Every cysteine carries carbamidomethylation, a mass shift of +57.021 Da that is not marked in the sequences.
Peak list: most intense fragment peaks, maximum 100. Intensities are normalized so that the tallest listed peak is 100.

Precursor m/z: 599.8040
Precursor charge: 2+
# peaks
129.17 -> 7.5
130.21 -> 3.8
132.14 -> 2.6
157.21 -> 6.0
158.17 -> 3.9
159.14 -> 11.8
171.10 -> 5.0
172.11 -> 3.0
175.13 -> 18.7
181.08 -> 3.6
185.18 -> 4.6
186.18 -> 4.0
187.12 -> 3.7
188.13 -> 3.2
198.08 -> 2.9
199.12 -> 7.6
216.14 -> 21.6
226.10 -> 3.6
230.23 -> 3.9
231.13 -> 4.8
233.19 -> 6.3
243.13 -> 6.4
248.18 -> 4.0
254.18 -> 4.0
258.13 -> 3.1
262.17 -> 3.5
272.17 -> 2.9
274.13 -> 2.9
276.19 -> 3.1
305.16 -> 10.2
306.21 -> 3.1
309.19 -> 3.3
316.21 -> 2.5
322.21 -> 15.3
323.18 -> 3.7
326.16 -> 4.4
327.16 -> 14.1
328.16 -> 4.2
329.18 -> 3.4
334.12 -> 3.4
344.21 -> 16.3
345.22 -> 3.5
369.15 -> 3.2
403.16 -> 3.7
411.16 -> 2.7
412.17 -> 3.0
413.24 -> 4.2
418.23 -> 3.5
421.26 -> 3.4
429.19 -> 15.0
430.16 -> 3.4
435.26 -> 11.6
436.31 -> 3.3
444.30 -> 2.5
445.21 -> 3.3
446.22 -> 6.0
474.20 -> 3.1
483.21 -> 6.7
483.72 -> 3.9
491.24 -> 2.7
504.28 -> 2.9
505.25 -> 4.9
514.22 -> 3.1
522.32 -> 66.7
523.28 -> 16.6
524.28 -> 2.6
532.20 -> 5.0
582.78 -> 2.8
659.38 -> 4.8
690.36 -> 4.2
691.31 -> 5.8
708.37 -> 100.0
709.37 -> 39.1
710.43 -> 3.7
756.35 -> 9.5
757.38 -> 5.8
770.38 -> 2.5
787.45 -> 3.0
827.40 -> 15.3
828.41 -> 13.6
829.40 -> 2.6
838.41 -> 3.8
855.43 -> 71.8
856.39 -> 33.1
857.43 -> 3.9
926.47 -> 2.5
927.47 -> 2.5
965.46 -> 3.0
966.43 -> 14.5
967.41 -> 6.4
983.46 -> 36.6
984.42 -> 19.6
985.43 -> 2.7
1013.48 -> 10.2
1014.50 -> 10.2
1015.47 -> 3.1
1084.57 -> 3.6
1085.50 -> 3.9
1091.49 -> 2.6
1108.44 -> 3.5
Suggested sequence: TNQFWSIFR
How sure: firm
Chemical formula: C57H79N15O14 | Error: +0.3 ppm | Explained intensity: 65% | Backbone bonds with an ion: 7 of 8 | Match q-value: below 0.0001 | Species: Trichodesmium erythraeum | Stretches of unproven order: T1-N2
Fragment annotation: y5+ = 708.37 | y6+ = 855.43 | y4+ = 522.32 | y5+ isotope = 709.37 | y7+ = 983.46 | y6+ isotope = 856.39 | b2+ = 216.14 | y7+ isotope = 984.42 | y1+ = 175.13 | y4+ isotope = 523.28 | b3+ = 344.21 | y2+ = 322.21 | y7-NH3+ = 966.43 | b3-NH3+ = 327.16 | immonium W = 159.14 | y3+ = 435.26 | y2-NH3+ = 305.16 | b2-NH3+ = 199.12 | y7-NH3+ isotope = 967.41 | y4-NH3+ = 505.25 | b5-H2O+ = 659.38 | b3-H2O+ = 326.16 | y5-H2O+ = 690.36 | y6-NH3+ = 838.41 | y3-NH3+ = 418.23 | y3+ isotope = 436.31 | b4-NH3+ = 474.20 | y7-H2O+ = 965.46 | y4-H2O+ = 504.28 | b2-H2O+ = 198.08 | b4+ = 491.24 | a3+ = 316.21

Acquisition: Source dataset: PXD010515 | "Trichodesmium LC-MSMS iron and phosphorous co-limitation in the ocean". This one is from Trichodesmium erythraeum IMS101. Experimental condition: strain: IMS101. The digestion used trypsin. The data come from Orbitrap Fusion. Fragments were measured at unit resolution, so match them within 0.5 m/z.